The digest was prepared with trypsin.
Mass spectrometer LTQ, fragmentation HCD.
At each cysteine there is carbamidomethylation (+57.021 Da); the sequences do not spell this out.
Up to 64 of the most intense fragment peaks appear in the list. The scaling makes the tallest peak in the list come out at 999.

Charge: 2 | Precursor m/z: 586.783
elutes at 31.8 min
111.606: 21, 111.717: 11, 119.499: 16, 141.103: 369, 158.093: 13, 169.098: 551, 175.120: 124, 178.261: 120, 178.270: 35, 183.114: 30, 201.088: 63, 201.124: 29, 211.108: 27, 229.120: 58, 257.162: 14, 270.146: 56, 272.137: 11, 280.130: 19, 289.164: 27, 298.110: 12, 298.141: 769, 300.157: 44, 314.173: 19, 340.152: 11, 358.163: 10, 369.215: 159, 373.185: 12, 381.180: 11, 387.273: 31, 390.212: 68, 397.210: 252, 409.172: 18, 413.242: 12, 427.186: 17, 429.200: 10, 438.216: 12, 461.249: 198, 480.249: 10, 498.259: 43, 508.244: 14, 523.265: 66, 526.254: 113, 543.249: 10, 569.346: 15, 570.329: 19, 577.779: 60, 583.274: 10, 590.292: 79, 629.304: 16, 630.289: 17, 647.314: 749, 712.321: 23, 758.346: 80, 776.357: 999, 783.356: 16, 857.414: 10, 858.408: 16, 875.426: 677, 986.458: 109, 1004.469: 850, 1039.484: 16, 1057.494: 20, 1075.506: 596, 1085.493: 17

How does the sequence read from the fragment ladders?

The precursor at m/z 586.783 with charge 2+ has a neutral mass of 1171.551 Da.

Starting from water plus a proton (19.018), the y series reads from the C-terminus:
y1 175.120: +156.102 = R
y2 289.164: +114.044 = N
y3 390.212: +101.048 = T
y4 461.249: +71.037 = A
y5 590.292: +129.043 = E
y6 647.314: +57.022 = G
y7 776.357: +129.043 = E
y8 875.426: +99.069 = V
y9 1004.469: +129.043 = E
y10 1075.506: +71.037 = A
Mass difference, last y ion to MH+: 97.05 = P

b ions: N-terminus first, starting mass one proton (1.007):
b2 169.098: +168.091 = possibly A + P
b3 298.141: +129.043 = E
b4 397.210: +99.069 = V
b5 526.254: +129.044 = E
b6 583.274: +57.020 = G
b7 712.321: +129.047 = E
b8 783.356: +71.035 = A
The last b ion falls 371.19 short of MH+ minus water, which corresponds to a gap, not read here

The peptide comes out as PAEVEGEATNR, calculated mass 1171.547 Da.

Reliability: 0.99
Fragment matches: 141.103 is a_2; 158.093 is y_1-NH3; 169.098 is b_2; 175.120 is y_1; 201.088 is internal AE; 201.124 is internal EV-CO; 211.108 is internal EV-H2O; 229.120 is internal EV; 270.146 is a_3; 272.137 is y_2-NH3; 280.130 is b_3-H2O; 289.164 is y_2; 298.141 is b_3; 300.157 is internal AEV; 340.152 is internal EVE-H2O; 358.163 is internal EVE; 369.215 is a_4; 373.185 is y_3-NH3; 390.212 is y_3; 397.210 is b_4; 429.200 is internal AEVE; 438.216 is y_8++; 461.249 is y_4; 498.259 is a_5; 508.244 is b_5-H2O; 526.254 is b_5; 577.779 is p-H2O++; 583.274 is b_6; 590.292 is y_5; 629.304 is y_6-H2O; 630.289 is y_6-NH3; 647.314 is y_6; 712.321 is b_7; 758.346 is y_7-H2O; 776.357 is y_7; 783.356 is b_8; 857.414 is y_8-H2O; 875.426 is y_8; 986.458 is y_9-H2O; 1004.469 is y_9; 1057.494 is y_10-H2O; 1075.506 is y_10